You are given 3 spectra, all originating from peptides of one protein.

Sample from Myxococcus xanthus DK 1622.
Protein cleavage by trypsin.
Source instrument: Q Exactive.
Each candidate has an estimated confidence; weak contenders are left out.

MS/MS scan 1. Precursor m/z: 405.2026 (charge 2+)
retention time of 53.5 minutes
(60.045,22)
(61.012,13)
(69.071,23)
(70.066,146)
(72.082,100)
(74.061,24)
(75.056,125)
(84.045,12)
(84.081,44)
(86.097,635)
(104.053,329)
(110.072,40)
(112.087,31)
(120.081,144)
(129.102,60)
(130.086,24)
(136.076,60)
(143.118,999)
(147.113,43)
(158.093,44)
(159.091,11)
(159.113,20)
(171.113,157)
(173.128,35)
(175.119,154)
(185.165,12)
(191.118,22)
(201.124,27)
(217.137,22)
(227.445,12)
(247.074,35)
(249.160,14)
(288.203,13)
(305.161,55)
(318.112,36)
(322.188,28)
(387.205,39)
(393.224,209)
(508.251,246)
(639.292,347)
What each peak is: a2 = 143.12, imm L/I = 86.10, y5 = 639.29, imm M = 104.05, y4 = 508.25, y3 = 393.22, b2 = 171.11, y1 = 175.12, imm F = 120.08, y2-NH3 = 305.16, y1-NH3 = 158.09, int. MDA = 318.11, int. MD = 247.07, imm R-NH3 = 112.09, y2 = 322.19
Best candidate: GIMDAFR
Est. probability: 99%

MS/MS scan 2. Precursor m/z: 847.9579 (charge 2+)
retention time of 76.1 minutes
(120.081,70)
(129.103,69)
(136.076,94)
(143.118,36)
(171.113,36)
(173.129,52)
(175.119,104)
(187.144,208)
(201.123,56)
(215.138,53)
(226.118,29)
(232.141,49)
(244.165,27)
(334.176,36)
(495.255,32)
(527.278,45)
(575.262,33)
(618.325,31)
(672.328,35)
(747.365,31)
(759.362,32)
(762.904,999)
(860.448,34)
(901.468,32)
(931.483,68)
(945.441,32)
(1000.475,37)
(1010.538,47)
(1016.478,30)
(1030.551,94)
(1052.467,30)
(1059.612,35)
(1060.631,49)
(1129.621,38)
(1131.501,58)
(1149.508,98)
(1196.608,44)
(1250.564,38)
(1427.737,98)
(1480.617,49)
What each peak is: y15++ = 762.90, y1 = 175.12, y14 = 1427.74, y10 = 1030.55, y9 = 931.48, y2 = 232.14, y11 = 1129.62, a2 = 143.12, b2 = 171.11, y8 = 860.45, int. PPSNV = 495.26, y6 = 618.33, y7 = 747.37
Best candidate: GLPPSNVVALELESGGR
Est. probability: 99%

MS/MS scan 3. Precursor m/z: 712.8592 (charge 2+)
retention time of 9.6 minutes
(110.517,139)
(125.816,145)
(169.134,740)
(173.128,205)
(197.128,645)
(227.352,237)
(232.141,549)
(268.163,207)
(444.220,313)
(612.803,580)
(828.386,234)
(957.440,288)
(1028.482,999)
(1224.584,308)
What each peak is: y9 = 1028.48, int. PV-CO = 169.13, int. PV = 197.13, y11++ = 612.80, y2 = 232.14, y4 = 444.22, y8 = 957.44, a2 = 173.13
Best candidate: VTPVAEQQQPDGR
Est. probability: 99%

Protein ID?
Phosphoglucomutase/phosphomannomutase (MXAN_5717, Q1D0G8).

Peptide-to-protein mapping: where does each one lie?
VTPVAEQQQPDGR (259-271), GIMDAFR (472-478), GLPPSNVVALELESGGR (502-518).

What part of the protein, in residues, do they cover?
Covered: 37 of 575 residues = 6%.